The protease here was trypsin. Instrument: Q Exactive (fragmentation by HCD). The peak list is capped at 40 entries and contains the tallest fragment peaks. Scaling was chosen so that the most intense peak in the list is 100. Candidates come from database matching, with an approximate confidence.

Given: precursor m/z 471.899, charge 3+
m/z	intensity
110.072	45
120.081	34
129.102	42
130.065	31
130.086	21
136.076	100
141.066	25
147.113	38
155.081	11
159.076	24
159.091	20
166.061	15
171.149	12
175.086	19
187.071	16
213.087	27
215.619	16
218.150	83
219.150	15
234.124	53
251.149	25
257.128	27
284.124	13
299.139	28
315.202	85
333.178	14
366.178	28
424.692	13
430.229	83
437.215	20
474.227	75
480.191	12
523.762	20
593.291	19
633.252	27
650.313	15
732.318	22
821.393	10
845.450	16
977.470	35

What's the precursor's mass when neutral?
First m/z − 1.00728, then × 3: 1412.675 Da.

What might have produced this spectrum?
ADIHPTWYPDAK
Confidence: firm, 99%

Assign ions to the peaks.
147.113 y(1) | 218.150 y(2) | 333.178 y(3) | 430.229 y(4) | 215.619 y(4)++ | 593.291 y(5) | 977.470 y(8) | 187.071 b(2) | 437.215 b(4) | 821.393 b(7) | 129.102 y(1)-H2O | 130.086 y(1)-NH3 | 159.076 a(2) | 213.087 int(PD) | 251.149 int(IH) | 284.124 int(PDA) | 366.178 int(DIH) | 110.072 imm(H) | 136.076 imm(Y) | 159.091 imm(W)

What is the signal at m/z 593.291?
mz=593.291; ion=y(5); description=the last 5 residues (YPDAK), charge 1+

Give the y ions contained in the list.
y1, y2, y3, y4, y5 and y8.

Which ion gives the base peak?
The signal at m/z 136.076 corresponds to imm(Y), namely the immonium ion of tyrosine.